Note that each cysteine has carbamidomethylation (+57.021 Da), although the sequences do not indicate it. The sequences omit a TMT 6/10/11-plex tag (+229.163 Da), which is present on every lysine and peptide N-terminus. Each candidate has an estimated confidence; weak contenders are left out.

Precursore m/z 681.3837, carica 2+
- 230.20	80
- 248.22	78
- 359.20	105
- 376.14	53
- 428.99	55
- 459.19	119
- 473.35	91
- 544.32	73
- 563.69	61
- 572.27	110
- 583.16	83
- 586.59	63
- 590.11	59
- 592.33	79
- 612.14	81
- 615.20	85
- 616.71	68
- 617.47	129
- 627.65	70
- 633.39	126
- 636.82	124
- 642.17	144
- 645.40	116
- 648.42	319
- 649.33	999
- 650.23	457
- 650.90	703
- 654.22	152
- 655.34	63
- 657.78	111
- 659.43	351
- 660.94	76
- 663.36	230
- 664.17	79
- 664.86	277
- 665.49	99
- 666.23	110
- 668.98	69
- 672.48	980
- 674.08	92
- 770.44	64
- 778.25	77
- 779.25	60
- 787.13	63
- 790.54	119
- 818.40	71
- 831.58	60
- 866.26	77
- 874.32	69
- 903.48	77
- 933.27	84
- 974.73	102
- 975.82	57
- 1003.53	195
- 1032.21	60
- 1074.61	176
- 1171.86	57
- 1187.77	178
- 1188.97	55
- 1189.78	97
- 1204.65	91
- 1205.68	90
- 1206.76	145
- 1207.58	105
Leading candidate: GTAITNSEAIR [99%]
Molecular formula: C54[13C]4H101N16[15N]O20 | Error: +1.1 ppm | Intensity explained: 27% | Cleavages seen: 7 of 10 | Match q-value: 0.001 | Source protein: Ubiquitin carboxyl-terminal hydrolase (PAPYR_2297, A0ABQ8UQ16) | Location: 119-129 | Precursor neutral mass: 1360.753 Da | Stretches of unproven order: G1-T2, T5-S7
Fragment ions: 359.20 (y3) | 459.19 (b3) | 544.32 (a4) | 572.27 (b4) | 645.40 (a5) | 672.48 (p-H2O 2+) | 770.44 (b6-NH3) | 790.54 (y7) | 874.32 (b7) | 903.48 (y8) | 974.73 (y9) | 975.82 (y9 isotope) | 1003.53 (b8) | 1074.61 (b9) | 1187.77 (b10) | 1188.97 (b10 isotope)

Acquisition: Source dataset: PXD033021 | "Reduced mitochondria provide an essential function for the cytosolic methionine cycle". The sample originates from Paratrimastix pyriformis. Experimental condition: material: cells; tmt channels: differential centrifugation subcellular fractions (LOPIT). The digest was prepared with trypsin. For these measurements the instrument was Orbitrap Fusion and fragmentation was done by CID. Fragment m/z values are accurate only to about 0.5.